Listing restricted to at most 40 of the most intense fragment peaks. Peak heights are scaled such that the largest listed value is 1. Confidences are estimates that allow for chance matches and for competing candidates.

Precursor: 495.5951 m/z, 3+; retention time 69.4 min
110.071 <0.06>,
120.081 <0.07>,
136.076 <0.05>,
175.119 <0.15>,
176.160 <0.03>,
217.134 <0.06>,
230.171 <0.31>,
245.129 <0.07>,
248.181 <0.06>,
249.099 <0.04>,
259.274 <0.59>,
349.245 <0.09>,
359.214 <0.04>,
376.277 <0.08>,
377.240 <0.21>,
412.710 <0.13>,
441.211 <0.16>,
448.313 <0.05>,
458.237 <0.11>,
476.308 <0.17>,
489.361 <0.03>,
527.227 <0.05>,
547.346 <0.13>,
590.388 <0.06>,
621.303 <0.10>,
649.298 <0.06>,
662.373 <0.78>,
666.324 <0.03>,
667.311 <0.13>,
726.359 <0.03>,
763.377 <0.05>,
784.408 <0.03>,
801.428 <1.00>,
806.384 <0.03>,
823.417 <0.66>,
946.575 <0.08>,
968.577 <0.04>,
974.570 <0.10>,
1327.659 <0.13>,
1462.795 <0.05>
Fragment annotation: y(1) = 175.119 | y(6) = 726.359 | y(7) = 823.417 | b(1) = 377.240 | b(2) = 476.308 | b(3) = 547.346 | b(4) = 662.373 | y(7)-NH3 = 806.384 | a(1) = 349.245 | a(2) = 448.313 | int PFVPGE(+21.98) = 649.298 | immonium F = 120.081 | intact tag = 230.171
Match: (+229.16)-FVADPFVPGER with a sodium ion in place of a proton (+21.982 Da) (unlocalised) [probable]

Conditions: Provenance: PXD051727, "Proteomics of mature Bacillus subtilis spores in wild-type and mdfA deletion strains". Species: Bacillus subtilis PY79. Experimental condition: strain: PY79; material: mature spores; extract: high pH reversed-phase peptide fraction; fraction: 4. Digestion protease: trypsin. MS used: Orbitrap Fusion.